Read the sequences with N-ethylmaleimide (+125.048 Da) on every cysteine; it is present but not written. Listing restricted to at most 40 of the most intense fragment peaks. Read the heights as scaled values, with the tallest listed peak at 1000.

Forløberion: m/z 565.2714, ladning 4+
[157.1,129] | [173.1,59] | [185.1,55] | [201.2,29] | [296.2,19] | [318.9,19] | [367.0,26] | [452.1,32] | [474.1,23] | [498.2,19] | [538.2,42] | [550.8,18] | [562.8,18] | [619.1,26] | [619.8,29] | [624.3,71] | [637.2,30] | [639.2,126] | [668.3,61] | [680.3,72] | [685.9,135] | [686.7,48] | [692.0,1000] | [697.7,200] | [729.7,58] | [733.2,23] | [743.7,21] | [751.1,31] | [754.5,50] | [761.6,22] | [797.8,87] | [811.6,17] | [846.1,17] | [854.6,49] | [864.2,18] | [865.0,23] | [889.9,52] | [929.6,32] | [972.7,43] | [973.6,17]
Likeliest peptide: AIASHALSIFGDHSDVYACR
Estimated probability: 0.99
Modifications: only the fixed ones
Error: -0.9 ppm
Backbone bonds with an ion: 12 of 19
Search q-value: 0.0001
Order not shown by the fragments: A1-I2, G11-D12, H13-V16, A18-R20
Explained peaks: y3 (474.1), y4 (637.2), y8^2 (538.2), y10^2 (624.3), y11^2 (697.7), y12^2 (754.5), y13^2 (797.8), y14^2 (854.6), y15^2 (889.9), y16^3 (639.2), y17^3 (668.3), y18^3 (692.0), b2 (185.1), y18-18^3 (685.9), a2 or y1-18 (157.1)

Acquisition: The peptides result from digestion with trypsin. Note that the data were acquired on Orbitrap Fusion Lumos with HCD fragmentation. MS2 resolution: low (0.5 m/z tolerance).